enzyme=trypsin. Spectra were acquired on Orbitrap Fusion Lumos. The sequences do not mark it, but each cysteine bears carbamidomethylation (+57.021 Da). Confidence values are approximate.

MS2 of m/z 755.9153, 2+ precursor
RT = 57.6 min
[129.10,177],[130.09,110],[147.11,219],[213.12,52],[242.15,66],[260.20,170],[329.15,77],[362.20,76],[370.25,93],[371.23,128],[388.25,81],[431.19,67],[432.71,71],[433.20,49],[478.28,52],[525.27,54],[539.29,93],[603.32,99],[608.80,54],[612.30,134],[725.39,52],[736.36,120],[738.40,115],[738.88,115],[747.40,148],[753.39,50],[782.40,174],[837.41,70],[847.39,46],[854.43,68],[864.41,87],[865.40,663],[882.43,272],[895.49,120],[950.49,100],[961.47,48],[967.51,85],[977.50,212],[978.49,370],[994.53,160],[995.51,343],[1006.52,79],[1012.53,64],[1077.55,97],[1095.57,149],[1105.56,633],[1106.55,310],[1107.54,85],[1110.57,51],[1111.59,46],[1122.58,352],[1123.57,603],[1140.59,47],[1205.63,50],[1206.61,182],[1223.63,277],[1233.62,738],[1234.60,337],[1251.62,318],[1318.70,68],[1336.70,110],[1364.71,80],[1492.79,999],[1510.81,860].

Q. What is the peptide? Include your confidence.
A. QPLREEELQQLK (prob. 99%)

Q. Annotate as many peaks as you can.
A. y1 = 147.11 | y2 = 260.20 | y3 = 388.25 | b6 = 753.39 | b7 = 882.43 | b8 = 995.51 | b9 = 1123.57 | b10 = 1251.62 | b11 = 1364.71 | y1-H2O = 129.10 | y1-NH3 = 130.09 | y3-H2O = 370.25 | y3-NH3 = 371.23 | b4-NH3 = 478.28 | b6-NH3 = 736.36 | b7-H2O = 864.41 | b7-NH3 = 865.40 | b7-H2O++ = 432.71 | b7-NH3++ = 433.20 | b8-H2O = 977.50 | b8-NH3 = 978.49 | b9-H2O = 1105.56 | b9-NH3 = 1106.55 | b10-H2O = 1233.62 | b10-NH3 = 1234.60 | a6 = 725.39 | a7 = 854.43 | a9 = 1095.57 | a10 = 1223.63 | parent-NH3++ = 747.40 | parent = 1510.81 | internal LQ = 242.15

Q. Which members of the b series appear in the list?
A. b6, b7, b8, b9, b10 and b11.

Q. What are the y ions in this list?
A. y1, y2 and y3.

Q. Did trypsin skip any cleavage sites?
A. n = 1; after R4.

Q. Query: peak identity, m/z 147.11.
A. The peak at m/z 147.11 is assigned to y1, which represents the last residue (K), charge 1+.